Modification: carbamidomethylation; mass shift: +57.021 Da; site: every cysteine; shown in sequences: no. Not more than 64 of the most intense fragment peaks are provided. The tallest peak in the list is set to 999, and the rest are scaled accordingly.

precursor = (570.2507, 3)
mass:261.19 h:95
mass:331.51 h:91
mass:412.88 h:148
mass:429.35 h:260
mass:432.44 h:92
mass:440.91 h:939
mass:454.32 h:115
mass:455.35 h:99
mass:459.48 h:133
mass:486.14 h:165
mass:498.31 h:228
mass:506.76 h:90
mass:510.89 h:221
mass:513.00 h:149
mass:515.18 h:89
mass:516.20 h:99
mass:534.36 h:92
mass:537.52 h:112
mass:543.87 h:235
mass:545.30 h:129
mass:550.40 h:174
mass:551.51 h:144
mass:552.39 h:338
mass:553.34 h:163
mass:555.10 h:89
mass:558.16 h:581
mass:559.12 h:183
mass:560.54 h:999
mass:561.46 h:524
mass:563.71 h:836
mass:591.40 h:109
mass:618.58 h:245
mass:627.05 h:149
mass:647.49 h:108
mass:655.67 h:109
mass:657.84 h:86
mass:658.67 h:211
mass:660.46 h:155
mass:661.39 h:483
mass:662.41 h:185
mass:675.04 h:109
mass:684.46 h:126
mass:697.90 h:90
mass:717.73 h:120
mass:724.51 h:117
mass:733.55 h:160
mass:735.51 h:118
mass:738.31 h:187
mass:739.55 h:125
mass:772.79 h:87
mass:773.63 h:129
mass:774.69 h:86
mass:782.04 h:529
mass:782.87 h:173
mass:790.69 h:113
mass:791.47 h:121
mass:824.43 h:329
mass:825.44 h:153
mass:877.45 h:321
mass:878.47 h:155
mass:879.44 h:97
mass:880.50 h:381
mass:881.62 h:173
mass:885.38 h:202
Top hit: CNDKGYFYYHVDK
Conf.: 99%
Modifications: only the fixed ones
Bond coverage: 8 of 12
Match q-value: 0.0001
Fragment ions: 412.88: y6^2; 440.91: y10^3; 498.31: y4; 660.46: y10^2; 661.39: y5; 662.41: y5 M+1; 675.04: b10^2; 724.51: b11^2; 738.31: b6; 782.04: b12^2; 824.43: y6; 825.44: y6 M+1; 885.38: b7

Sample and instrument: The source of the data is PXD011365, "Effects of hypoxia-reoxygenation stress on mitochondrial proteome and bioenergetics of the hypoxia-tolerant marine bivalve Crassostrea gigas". Organism: Magallana gigas. Sample conditions: material: gill mitochondria; extract: phosphoprotein-enriched mitochondrial proteins. The protein sample was treated with trypsin for digestion. Expect fragment mass errors of up to 0.5 m/z.